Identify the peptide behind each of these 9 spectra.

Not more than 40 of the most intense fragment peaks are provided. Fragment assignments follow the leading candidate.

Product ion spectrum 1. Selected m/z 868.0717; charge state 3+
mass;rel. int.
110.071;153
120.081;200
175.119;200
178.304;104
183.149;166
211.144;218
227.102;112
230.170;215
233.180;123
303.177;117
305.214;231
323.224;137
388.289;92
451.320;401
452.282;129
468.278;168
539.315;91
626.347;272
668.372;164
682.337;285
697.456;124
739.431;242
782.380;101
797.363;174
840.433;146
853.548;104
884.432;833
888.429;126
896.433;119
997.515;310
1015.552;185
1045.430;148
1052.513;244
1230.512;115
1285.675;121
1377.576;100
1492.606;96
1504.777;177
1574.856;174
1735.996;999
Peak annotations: 175.119 y1 +R; 303.177 y2 +Q; 682.337 y5 +QNH; 797.363 y6 +D; 896.433 y7 +V; 1045.430 y8 +C[+45.9877]; 1230.512 y10 +GQ; 1377.576 y11 +F; 1492.606 y12 +D; 452.282 b1 +[+304.2071]-F; 884.432 b5; 997.515 b6 +L; 110.071 H immonium; 120.081 F immonium; 305.214 intact tag
Interpretation: [+304.2071]-FTDTDLLDFGQC[+45.9877]VDQNHQR
Estimated confidence: fairly confident

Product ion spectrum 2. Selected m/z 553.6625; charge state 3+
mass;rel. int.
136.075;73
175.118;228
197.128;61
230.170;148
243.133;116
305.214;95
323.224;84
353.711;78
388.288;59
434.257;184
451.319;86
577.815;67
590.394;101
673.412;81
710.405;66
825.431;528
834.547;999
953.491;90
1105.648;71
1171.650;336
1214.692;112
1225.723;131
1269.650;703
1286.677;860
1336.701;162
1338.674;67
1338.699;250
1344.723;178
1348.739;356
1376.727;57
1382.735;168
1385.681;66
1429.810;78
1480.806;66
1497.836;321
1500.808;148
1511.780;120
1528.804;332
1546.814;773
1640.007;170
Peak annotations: 175.118 y1 +R; 834.547 y5; 1225.723 y8 +LYD; 434.257 b1 +(+304.21)-E; 710.405 b3 +LY; 825.431 b4 +D; 953.491 b6 +AG; 590.394 y2-NH3; 136.075 Y immonium; 305.214 intact tag
Interpretation: (+304.21)-ELYDAGVK(+304.21)R
Estimated confidence: confident
Theoretical neutral mass: 1657.9649 Da
Cleavages seen: 5 of 8
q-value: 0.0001

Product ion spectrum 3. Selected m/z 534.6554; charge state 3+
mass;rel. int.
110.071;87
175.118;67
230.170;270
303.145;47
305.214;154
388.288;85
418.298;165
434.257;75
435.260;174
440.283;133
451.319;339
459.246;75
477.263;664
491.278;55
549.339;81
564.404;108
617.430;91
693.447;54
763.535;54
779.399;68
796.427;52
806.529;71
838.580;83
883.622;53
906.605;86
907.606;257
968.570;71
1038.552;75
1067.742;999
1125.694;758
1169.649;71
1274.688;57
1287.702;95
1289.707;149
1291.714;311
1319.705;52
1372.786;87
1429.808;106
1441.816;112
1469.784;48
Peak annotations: 451.319 y1 +K(+304.21); 564.404 y2 +I; 693.447 y3 +E; 806.529 y4 +L; 1125.694 y6 +YR; 477.263 b2 +(+304.21)-GD; 796.427 b4 +YR; 1038.552 b6 +LE; 779.399 b4-NH3; 305.214 intact tag
Interpretation: (+304.21)-GDYRLEIK(+304.21)
Estimated confidence: confident
Theoretical neutral mass: 1600.9434 Da
Cleavages seen: 5 of 7
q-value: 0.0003

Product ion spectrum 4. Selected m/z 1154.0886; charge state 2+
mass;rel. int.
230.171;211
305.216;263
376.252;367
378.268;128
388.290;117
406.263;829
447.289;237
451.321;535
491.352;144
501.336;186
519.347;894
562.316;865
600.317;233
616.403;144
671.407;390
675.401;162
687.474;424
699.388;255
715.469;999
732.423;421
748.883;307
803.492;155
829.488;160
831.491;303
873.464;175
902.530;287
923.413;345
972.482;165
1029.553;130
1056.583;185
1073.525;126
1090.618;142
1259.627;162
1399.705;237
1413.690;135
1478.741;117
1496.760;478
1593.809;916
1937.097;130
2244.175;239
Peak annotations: 451.321 y1 +K[+304.2071]; 600.317 y2 +C[+45.9877]; 699.388 y3 +V; 972.482 y6 +GTD; 1073.525 y7 +T; 376.252 b1 +[+304.2071]-A; 447.289 b2 +A; 562.316 b3 +D; 675.401 b4 +I; 732.423 b5 +G; 831.491 b6 +V; 902.530 b7 +A; 803.492 a6; 305.216 intact tag
Interpretation: [+304.2071]-AADIGVAM[+15.9949]GQTGTDVC[+45.9877]K[+304.2071]
Estimated confidence: fairly confident

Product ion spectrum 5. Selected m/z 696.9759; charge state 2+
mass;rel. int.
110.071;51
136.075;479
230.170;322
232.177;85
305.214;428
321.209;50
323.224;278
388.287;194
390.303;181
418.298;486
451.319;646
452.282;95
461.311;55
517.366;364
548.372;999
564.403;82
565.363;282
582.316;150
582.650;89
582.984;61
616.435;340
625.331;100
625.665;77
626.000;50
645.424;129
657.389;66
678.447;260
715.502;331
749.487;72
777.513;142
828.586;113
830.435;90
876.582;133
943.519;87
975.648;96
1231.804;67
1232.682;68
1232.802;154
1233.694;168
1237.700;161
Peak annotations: 451.319 y1 +K(+304.21); 565.363 y2 +N; 678.447 y3 +L; 777.513 y4 +V; 876.582 y5 +V; 975.648 y6 +V; 418.298 b1 +(+304.21)-L; 517.366 b2 +V; 616.435 b3 +V; 715.502 b4 +V; 828.586 b5 +L; 390.303 a1; 305.214 intact tag
Interpretation: (+304.21)-LVVVLNK(+304.21)
Estimated confidence: confident
Theoretical neutral mass: 1391.9361 Da
Cleavages seen: 6 of 6
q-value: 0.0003

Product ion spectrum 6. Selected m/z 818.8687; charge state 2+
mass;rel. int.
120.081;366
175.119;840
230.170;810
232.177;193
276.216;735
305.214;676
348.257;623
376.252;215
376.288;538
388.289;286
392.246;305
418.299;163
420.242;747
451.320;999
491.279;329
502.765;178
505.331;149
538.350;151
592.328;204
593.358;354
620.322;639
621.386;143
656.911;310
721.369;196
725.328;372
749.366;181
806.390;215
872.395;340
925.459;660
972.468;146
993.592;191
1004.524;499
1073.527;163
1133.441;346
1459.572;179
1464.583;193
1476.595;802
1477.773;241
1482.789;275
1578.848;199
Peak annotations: 175.119 y1 +R; 376.252 b1 +[+304.2071]-A; 725.328 b4 +EAC[+45.9877]; 872.395 b5 +F; 348.257 a1; 120.081 F immonium; 305.214 intact tag
Interpretation: [+304.2071]-AEAC[+45.9877]FVNC[+45.9877]VER
Estimated confidence: fairly confident

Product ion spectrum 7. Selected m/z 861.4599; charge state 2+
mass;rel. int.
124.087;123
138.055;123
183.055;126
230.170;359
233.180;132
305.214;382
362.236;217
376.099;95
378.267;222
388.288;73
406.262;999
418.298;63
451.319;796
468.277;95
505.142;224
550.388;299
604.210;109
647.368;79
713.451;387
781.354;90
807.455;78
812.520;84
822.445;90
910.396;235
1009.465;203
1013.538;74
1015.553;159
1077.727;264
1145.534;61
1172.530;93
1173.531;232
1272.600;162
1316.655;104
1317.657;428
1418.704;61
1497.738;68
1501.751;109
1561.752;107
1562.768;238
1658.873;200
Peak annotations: 451.319 y1 +K[+304.2071]; 550.388 y2 +V; 713.451 y3 +Y; 812.520 y4 +V; 1316.655 y8; 406.262 b1 +[+304.2071]-T; 781.354 b4 +PC[+45.9877]E; 910.396 b5 +E; 1009.465 b6 +V; 1172.530 b7 +Y; 378.267 a1; 376.099 int. PC[+45.9877]E; 505.142 int. PC[+45.9877]EE; 604.210 int. PC[+45.9877]EEV; 305.214 intact tag
Interpretation: [+304.2071]-TPC[+45.9877]EEVYVK[+304.2071]
Estimated confidence: fairly confident

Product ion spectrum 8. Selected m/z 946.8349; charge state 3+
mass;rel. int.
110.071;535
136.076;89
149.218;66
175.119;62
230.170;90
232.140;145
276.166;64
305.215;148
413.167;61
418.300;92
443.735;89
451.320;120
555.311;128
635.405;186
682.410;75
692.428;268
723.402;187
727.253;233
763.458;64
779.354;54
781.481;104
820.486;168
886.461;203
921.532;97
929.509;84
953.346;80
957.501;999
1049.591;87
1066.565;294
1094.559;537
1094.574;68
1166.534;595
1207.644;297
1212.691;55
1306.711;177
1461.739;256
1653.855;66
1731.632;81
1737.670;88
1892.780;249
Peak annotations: 451.320 y1 +K(+304.21); 635.405 y3 +PS; 692.428 y4 +G; 763.458 y5 +A; 820.486 y6 +G; 921.532 y7 +T; 1049.591 y9 +GA; 1461.739 y13; 555.311 b2 +(+304.21)-YS; 723.402 b4 +PA; 886.461 b5 +Y; 957.501 b6 +A; 1094.559 b7 +H; 1207.644 b8 +L; 1306.711 b9 +V; 929.509 a6; 1066.565 a7; 413.167 int. PGEE; 110.071 H immonium; 136.076 Y immonium; 305.215 intact tag
Interpretation: (+304.21)-YSPAYAHLVAPGEEGATGAGPSK(+304.21)
Estimated confidence: confident
Theoretical neutral mass: 2837.4845 Da
Cleavages seen: 15 of 22
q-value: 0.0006

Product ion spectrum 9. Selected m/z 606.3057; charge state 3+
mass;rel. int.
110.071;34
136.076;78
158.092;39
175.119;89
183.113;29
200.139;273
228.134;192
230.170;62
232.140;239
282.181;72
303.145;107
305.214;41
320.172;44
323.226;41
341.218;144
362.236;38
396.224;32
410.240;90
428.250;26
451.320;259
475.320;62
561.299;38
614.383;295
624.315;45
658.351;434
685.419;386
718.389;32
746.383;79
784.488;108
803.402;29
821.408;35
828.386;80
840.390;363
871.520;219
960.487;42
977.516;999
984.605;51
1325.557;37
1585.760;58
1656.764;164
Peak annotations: 175.119 y1 +R; 232.140 y2 +G; 561.299 y5 +SLE; 658.351 y6 +P; 977.516 y8 +YR; 362.236 b1 +[+304.2071]-G; 475.320 b2 +L; 624.315 b3 +C[+45.9877]; 840.390 b5 +TD; 1585.760 b11; 158.092 y1-NH3; 960.487 y8-NH3; 1325.557 y11-NH3; 320.172 int. YR; 136.076 Y immonium; 305.214 intact tag
Interpretation: [+304.2071]-GLC[+45.9877]TDYRPSLEGR
Estimated confidence: fairly confident

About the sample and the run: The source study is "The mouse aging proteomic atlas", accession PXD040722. Taxon: Mus musculus. Protein cleavage by trypsin. Source instrument: Orbitrap Fusion Lumos.